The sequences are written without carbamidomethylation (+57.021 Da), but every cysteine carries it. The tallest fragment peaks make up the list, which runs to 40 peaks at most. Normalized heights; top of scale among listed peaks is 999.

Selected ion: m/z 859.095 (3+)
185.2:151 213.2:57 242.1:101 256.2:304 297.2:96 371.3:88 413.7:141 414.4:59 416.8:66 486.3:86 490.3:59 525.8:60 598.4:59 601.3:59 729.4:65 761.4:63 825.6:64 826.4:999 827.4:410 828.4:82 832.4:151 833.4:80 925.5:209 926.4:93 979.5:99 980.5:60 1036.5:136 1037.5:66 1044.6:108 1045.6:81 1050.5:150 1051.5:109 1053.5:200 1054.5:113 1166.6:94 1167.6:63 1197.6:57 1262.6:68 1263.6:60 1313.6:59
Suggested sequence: VLPAQATEYAFAFIQVPQDDDAR[Label:13C(6)15N(4)] (confident)
Modifications: a heavy SILAC label on R23; Explained intensity: 70%; Taxon: Homo sapiens; Measured neutral mass: 2574.263 Da
Explained peaks: 185.2 y1, 213.2 b2, 256.2 y2, 371.3 y3, 413.7 y7(2+), 486.3 y4, 601.3 y5, 729.4 y6, 826.4 y7, 827.4 y7 isotope, 925.5 y8, 926.4 y8 isotope, 1036.5 y9-17 or b19-18(2+), 1044.6 b10, 1053.5 y9, 1054.5 y9 isotope, 1166.6 y10, 1167.6 y10 isotope, 1262.6 b12, 1263.6 b12 isotope, 1313.6 y11

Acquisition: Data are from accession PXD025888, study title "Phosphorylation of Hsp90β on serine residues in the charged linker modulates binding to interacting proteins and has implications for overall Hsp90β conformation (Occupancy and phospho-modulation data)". The biological material was derived from Homo sapiens. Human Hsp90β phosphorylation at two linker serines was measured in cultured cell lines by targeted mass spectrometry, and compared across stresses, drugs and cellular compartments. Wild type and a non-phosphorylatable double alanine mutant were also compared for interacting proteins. Source instrument: Orbitrap Fusion. Expect fragment mass errors of up to 0.5 m/z.